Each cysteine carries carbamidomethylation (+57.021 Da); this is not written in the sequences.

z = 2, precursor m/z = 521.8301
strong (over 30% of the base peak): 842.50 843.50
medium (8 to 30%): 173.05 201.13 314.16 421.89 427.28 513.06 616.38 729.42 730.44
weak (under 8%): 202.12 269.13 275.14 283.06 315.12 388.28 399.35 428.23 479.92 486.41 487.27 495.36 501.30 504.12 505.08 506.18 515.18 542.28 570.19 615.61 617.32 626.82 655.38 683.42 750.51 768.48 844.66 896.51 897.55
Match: TVLLDLIQK
Estimated confidence: very high, 99%
Calculated monoisotopic mass: 1041.6434 Da
Error: +2.2 ppm
Bond coverage: 7 of 8
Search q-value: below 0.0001
Measured neutral mass: 1041.646 Da
Peak assignments:
173.05 a2+
201.13 b2+
275.14 y2+
314.16 b3+
388.28 y3+
421.89 y7++
427.28 b4+
428.23 b4+ 13C
501.30 y4+
513.06 prec-H2O++
542.28 b5+
616.38 y5+
617.32 y5+ 13C
655.38 b6+
729.42 y6+
730.44 y6+ 13C
768.48 b7+
842.50 y7+
843.50 y7+ 13C
896.51 b8+
897.55 b8+ 13C

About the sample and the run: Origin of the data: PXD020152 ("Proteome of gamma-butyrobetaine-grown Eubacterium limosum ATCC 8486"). Sample organism: Eubacterium limosum. Sample conditions: strain: ATCC 8486; genome: CP019962.1; material: cells; treatment: gamma-butyrobetaine as growth substrate; dose: 50 mM; medium: defined anaerobic low salt medium. The proteins were cleaved with trypsin. Instrument of acquisition: Orbitrap Fusion. The fragment scans are low resolution (about ±0.5 m/z).